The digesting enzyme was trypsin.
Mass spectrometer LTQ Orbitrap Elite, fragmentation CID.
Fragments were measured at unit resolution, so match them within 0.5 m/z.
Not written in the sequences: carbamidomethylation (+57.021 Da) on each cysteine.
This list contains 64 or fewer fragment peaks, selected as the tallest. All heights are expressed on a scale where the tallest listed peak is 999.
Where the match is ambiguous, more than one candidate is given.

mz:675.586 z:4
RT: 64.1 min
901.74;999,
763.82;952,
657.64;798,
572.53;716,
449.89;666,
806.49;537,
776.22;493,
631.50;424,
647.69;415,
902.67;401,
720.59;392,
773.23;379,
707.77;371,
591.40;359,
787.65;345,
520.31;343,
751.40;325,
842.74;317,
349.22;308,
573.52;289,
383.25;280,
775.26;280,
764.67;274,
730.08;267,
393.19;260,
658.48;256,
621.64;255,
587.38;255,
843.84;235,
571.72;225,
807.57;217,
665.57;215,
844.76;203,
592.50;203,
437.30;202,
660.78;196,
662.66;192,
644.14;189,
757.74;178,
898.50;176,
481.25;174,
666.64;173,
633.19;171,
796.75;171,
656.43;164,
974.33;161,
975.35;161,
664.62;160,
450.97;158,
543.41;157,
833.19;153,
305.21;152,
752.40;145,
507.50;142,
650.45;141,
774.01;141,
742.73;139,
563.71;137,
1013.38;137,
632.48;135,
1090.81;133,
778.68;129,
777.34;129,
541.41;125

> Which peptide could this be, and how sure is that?
LGLKEGRPFSGVTACLDFCAHAHR (confidence 0.99)

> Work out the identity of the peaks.
383.25 -> y3; 520.31 -> y4; 591.40 -> y5; 751.40 -> y6; 898.50 -> y7; 449.89 -> y7 2+; 1013.38 -> y8; 507.50 -> y8 2+; 730.08 -> y12 2+; 720.59 -> y19 3+; 763.82 -> y20 3+; 806.49 -> y21 3+; 541.41 -> b5; 543.41 -> b10 2+; 621.64 -> b12 2+; 707.77 -> b14 2+; 787.65 -> b15 2+; 901.74 -> b17 2+; 975.35 -> b18 2+; 1090.81 -> b20 2+; 773.23 -> b21 3+; 752.40 -> y6 M+1

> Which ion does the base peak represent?
The signal at m/z 901.74 is annotated b17 2+: the first 17 residues (LGLKEGRPFSGVTACLD), charge 2+.

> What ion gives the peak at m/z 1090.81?
m/z 1090.81 is assigned as b20 2+, that is, the first 20 residues (LGLKEGRPFSGVTACLDFCA), charge 2+.

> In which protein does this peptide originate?
Methylcytosine dioxygenase TET2 (TET2, Q6N021), residues 1360 to 1383.